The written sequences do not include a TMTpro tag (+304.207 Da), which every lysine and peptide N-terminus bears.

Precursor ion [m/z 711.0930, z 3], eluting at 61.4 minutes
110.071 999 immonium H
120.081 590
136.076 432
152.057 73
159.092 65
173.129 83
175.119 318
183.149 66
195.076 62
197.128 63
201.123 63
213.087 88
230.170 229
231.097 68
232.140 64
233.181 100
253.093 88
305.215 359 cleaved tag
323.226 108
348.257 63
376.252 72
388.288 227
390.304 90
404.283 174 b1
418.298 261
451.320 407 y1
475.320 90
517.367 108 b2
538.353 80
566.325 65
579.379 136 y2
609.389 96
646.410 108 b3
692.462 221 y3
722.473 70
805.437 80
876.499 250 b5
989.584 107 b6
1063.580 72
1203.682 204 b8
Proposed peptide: VLETELVDHVLQK
Estimated confidence: 0.99
Also possible: -
Formula: C84[13C]14H165N19[15N]4O28; Precursor error: +1.2 ppm; Matched intensity: 45%; Backbone bonds with an ion: 9 of 12; From protein: eIF-2-alpha kinase GCN2 (EIF2AK4, Q9P2K8); Location: 1477-1489; Taxon: Homo sapiens; Precursor neutral mass: 2130.257 Da; Order taken from the database: T4-E5, V7-D8, H9-V10

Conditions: Sample origin: Homo sapiens. Sample details: strain: LNCaP; material: nuclear lysate. The peptides come from proteins digested with trypsin. Instrument: Orbitrap Exploris 480, HCD.